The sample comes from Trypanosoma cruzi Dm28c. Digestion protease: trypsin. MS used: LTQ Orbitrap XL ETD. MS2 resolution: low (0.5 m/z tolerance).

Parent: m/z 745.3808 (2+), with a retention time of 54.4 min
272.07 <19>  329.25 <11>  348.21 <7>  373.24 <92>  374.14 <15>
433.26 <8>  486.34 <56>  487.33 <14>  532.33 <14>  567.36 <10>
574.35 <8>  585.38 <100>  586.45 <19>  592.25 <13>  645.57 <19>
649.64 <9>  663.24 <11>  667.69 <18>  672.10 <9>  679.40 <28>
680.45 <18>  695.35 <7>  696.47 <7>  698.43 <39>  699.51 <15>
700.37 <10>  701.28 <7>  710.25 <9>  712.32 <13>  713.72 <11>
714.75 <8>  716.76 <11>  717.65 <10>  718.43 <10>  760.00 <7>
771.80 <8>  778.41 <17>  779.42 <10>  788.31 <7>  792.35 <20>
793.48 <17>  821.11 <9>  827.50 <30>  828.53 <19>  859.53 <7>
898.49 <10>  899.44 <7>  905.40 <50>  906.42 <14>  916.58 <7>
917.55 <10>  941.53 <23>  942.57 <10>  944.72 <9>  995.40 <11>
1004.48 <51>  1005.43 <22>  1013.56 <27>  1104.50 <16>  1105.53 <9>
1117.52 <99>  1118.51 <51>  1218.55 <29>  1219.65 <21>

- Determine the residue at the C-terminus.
  Arginine (R).

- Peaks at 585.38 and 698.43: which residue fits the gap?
  The match is leucine or isoleucine (L/I): gap 113.05, residue mass 113.08.

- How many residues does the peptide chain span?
  13 residues.

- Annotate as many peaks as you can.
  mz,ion
272.07,y2 +PR
373.24,y3 +T
486.34,y4 +I
585.38,y5 +V
698.43,y6 +I
827.50,y7 +E
898.49,y8 +A
1013.56,y9 +D
645.57,y11^2 +FE
348.21,b3 +AEF
592.25,b5 +ED
663.24,b6 +A
792.35,b7 +E
905.40,b8 +I
1004.48,b9 +V
1117.52,b10 +I
1218.55,b11 +T
567.36,y5-H2O
574.35,b5-H2O
374.14,y3 13C
487.33,y4 13C
586.45,y5 13C
699.51,y6 13C
828.53,y7 13C
899.44,y8 13C
906.42,b8 13C
1005.43,b9 13C
1118.51,b10 13C
1219.65,b11 13C

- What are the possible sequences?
  AEFEDAEIVITPR - 99%

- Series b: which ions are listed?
  b3, b5, b6, b7, b8, b9, b10 and b11.

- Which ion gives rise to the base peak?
  m/z 585.38 = y5; the last 5 residues (VITPR), charge 1+.